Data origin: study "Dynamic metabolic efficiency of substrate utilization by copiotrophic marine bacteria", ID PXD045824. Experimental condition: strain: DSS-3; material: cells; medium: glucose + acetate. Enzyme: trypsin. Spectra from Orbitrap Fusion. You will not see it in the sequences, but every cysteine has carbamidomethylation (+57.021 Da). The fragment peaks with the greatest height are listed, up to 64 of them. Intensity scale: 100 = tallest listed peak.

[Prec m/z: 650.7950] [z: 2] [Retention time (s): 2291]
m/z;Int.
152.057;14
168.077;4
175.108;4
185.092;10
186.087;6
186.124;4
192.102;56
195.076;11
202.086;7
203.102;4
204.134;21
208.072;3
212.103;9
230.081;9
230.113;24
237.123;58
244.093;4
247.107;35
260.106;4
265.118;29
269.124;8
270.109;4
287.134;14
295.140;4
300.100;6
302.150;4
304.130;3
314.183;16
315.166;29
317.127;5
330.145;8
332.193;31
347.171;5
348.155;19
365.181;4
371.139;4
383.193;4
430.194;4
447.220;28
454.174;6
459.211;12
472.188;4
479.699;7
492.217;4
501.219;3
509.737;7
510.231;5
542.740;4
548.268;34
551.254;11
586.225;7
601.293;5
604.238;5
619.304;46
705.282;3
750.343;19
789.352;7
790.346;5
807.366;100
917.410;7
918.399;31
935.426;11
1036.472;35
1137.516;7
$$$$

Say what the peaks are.
204.134 = y2 +GK | 332.193 = y3 +Q | 447.220 = y4 +D | 548.268 = y5 +T | 619.304 = y6 +A | 750.343 = y7 +M | 807.366 = y8 +G | 935.426 = y9 +Q | 1036.472 = y10 +T | 1137.516 = y11 +T | 265.118 = b2 +YT | 186.124 = y2-H2O | 314.183 = y3-H2O | 315.166 = y3-NH3 | 430.194 = y4-NH3 | 601.293 = y6-H2O | 789.352 = y8-H2O | 790.346 = y8-NH3 | 917.410 = y9-H2O | 918.399 = y9-NH3 | 459.211 = y9-H2O(2+) | 509.737 = y10-H2O(2+) | 510.231 = y10-NH3(2+) | 247.107 = b2-H2O | 348.155 = b3-H2O | 237.123 = a2 | 175.108 = int. TT-CO | 185.092 = int. TT-H2O | 186.087 = int. QG | 203.102 = int. TT | 212.103 = int. TQ-H2O | 230.113 = int. TQ | 244.093 = int. DQ | 260.106 = int. GMA | 269.124 = int. TQG-H2O | 287.134 = int. TQG | 304.130 = int. MAT | 317.127 = int. QGM

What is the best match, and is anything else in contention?
YTTQGMATDQGK, 99%

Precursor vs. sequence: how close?
The calculated m/z is 650.7955, so the error is -0.8 ppm.

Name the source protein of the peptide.
Sarcosine oxidase, alpha subunit family (SPO1746, Q5LSM1, Ruegeria pomeroyi), residues 527 to 538.

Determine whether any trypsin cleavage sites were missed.
No site was missed.